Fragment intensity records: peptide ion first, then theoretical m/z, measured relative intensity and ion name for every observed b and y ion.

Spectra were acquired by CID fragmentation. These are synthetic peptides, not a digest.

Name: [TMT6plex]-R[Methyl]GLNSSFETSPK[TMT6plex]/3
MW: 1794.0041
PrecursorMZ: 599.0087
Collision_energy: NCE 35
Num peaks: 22
237.168 150 y2 2+
280.684 20 y3 2+
342.721 10 b4 2+
376.276 170 y1
386.237 20 b5 2+
429.753 140 b6 2+
473.328 929 y2
503.288 200 b7 2+
512.779 10 y7 2+
556.295 10 y8 2+
560.361 260 y3
567.809 999 b8 2+
570.393 10 b3
618.333 170 b9 2+
661.408 619 y4
684.435 10 b4
790.451 90 y5
858.500 40 b6
937.519 20 y6
1005.568 40 b7
1134.610 40 b8
1322.690 20 b10

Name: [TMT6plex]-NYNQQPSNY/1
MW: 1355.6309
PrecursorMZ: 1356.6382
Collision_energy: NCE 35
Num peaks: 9
480.209 10 y4
507.276 50 b2
621.319 110 b3
749.378 240 b4
850.369 10 y7
877.437 999 b5
974.489 20 b6
1061.521 80 b7
1175.564 230 b8

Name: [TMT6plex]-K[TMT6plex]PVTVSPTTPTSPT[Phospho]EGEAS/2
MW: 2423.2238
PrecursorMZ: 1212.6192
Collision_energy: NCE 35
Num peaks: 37
492.194 10 y5
587.428 410 b1
673.208 70 y6
684.481 30 b2
685.426 70 b9 2+
733.953 30 b10 2+
770.260 140 y7
783.549 200 b3
784.477 100 b11 2+
827.993 150 b12 2+
857.292 70 y8
876.519 50 b13 2+
884.597 180 b4
958.340 150 y9
967.026 90 b14 2+
983.665 819 b5
1031.547 390 b15 2+
1055.393 350 y10
1060.058 130 b16 2+
1070.697 999 b6
1124.579 360 b17 2+
1156.441 160 y11
1160.098 360 b18 2+
1167.750 70 b7
1257.488 120 y12
1268.798 300 b8
1354.541 220 y13
1369.846 999 b9
1441.573 180 y14
1466.898 10 b10
1540.641 30 y15
1567.946 180 b11
1641.689 20 y16
1654.978 390 b12
1740.758 50 y17
1837.810 90 y18
1933.045 10 b14

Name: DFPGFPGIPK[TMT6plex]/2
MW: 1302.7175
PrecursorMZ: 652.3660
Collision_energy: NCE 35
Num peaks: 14
370.747 60 y5 2+
376.276 60 y1
417.177 20 b4
444.281 20 y6 2+
472.792 10 y7 2+
473.328 370 y2
521.318 999 y8 2+
564.245 410 b5
586.413 60 y3
594.853 20 y9 2+
718.320 10 b7
740.487 689 y5
831.404 200 b8
944.577 10 y7

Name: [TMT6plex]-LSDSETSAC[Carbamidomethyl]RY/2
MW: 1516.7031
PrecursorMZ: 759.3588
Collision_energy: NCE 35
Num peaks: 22
328.645 10 y5 2+
338.182 20 y2
343.254 120 b1
430.286 80 b2
487.206 20 y8 2+
498.213 50 y3
544.719 80 y9 2+
545.313 999 b3
569.250 60 y4
588.235 20 y10 2+
632.345 150 b4
656.282 70 y5
668.822 819 b10 2+
761.388 20 b5
862.436 90 b6
886.372 40 y7
949.468 90 b7
973.404 949 y8
1020.505 140 b8
1088.431 60 y9
1175.463 280 y10
1180.535 90 b9

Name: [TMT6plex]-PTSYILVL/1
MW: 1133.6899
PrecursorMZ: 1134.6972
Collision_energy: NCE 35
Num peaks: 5
515.303 30 b3
678.366 200 b4
791.450 390 b5
904.534 709 b6
1003.603 999 b7

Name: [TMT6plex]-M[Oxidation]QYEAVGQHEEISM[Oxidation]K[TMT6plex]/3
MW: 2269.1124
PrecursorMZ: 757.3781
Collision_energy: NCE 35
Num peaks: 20
376.276 333 y1
523.311 111 y2
559.789 222 y7 2+
610.343 555 y3
645.311 222 b9 2+
652.329 222 y9 2+
701.864 222 y10 2+
709.832 999 b10 2+
723.427 444 y4
737.382 555 y11 2+
774.354 888 b11 2+
797.370 111 b4
830.896 777 b12 2+
852.470 444 y5
868.407 222 b5
874.412 222 b13 2+
967.476 222 b6
981.512 444 y6
1024.497 222 b7
1152.556 333 b8

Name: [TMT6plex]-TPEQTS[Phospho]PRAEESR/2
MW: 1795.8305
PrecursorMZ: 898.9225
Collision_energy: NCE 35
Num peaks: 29
262.151 50 y2
331.218 200 b1
374.191 40 y6 2+
391.194 80 y3
428.271 30 b2
520.236 50 y4
557.313 220 b3
591.273 100 y5
620.770 30 y10 2+
639.308 50 b9 2+
685.372 310 b4
703.829 120 b10 2+
733.817 380 y12 2+
747.374 170 y6
768.351 180 b11 2+
786.419 110 b5
811.867 999 b12 2+
844.427 679 y7
953.418 40 b6
1011.426 80 y8
1112.473 150 y9
1206.572 50 b8
1240.532 70 y10
1277.609 50 b9
1369.574 40 y11
1406.651 20 b10
1466.627 260 y12
1535.694 100 b11
1622.726 220 b12

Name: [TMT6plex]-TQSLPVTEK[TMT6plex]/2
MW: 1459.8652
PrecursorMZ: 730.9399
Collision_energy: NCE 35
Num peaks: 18
331.218 70 b1
376.276 220 y1
458.289 10 y6 2+
459.276 100 b2
505.318 80 y2
546.308 300 b3
565.835 10 y8 2+
606.366 180 y3
659.393 579 b4
705.434 50 y4
756.445 30 b5
802.487 999 y5
855.514 100 b6
915.571 110 y6
956.561 40 b7
1002.603 160 y7
1085.604 130 b8
1130.662 90 y8

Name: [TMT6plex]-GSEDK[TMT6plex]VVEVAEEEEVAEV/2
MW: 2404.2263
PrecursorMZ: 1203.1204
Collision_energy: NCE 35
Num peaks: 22
503.266 20 b3
618.293 130 b4
701.403 90 b9 2+
736.922 100 b10 2+
801.443 150 b11 2+
865.964 220 b12 2+
930.486 310 b13 2+
975.551 20 b5
995.007 999 b14 2+
1044.541 480 b15 2+
1074.620 60 b6
1080.060 609 b16 2+
1103.510 40 y10
1144.581 719 b17 2+
1173.688 80 b7
1302.731 70 b8
1401.799 90 b9
1472.836 30 b10
1601.879 30 b11
1730.921 20 b12
1787.948 50 y14
1859.964 20 b13